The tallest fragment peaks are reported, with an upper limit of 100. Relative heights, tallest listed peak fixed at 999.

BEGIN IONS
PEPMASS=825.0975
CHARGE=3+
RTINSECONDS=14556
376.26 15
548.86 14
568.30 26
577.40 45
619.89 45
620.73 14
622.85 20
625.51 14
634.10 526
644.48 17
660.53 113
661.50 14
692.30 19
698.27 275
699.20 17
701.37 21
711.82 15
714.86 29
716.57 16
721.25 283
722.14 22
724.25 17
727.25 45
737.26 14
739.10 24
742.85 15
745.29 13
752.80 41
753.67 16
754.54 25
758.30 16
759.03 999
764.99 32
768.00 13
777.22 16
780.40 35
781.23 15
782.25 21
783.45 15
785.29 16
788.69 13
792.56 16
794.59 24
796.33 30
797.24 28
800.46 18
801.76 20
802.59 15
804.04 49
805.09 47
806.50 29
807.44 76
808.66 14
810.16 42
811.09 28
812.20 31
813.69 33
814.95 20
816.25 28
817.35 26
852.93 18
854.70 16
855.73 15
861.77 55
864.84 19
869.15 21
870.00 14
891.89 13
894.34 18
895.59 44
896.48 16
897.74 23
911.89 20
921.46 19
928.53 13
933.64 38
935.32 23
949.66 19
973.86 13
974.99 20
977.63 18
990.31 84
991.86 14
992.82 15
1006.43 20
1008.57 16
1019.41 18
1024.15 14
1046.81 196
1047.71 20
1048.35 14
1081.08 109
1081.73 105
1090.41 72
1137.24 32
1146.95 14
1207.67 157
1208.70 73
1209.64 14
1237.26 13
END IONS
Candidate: [TMT6plex]-GSHIQENTGIPLMEELISIY [99%]
Molecular formula: C107[13C]4H178N25[15N]O35S
Calculated monoisotopic mass: 2472.2773 Da
Error: -2.7 ppm
Cleavages seen: 7 of 19
Source protein: Acyl-CoA dehydrogenase family member 11 (Acad11, B3DMA2)
Residues: 272-291
Protein's organism: Rattus norvegicus
Observed mass: 2472.271 Da
Stretches of unproven order: G1-G9, P11-L12, M13-E14, S18-Y20
Peaks accounted for:
mz,ion
634.10,b(10) 2+
1046.81,b(17) 2+
1207.67,y(10)
1081.08,b(18)-H2O 2+
990.31,b(16) 2+
1208.70,y(10) isotope
577.40,b(9) 2+
933.64,b(15) 2+
739.10,b(12) 2+
869.15,b(14) 2+

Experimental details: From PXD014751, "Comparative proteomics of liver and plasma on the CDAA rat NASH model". Species of origin: Rattus norvegicus. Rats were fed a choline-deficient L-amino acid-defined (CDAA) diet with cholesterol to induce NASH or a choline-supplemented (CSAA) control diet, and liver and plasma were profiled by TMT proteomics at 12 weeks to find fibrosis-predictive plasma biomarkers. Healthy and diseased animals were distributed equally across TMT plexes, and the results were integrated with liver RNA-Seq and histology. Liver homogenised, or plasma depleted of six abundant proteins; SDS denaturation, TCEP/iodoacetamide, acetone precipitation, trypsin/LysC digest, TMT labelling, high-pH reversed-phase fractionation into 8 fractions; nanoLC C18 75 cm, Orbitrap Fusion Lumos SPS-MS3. enzyme=trypsin. The spectra come from Orbitrap Fusion Lumos, and fragmentation was by CID. Fragments were measured at unit resolution, so match them within 0.5 m/z.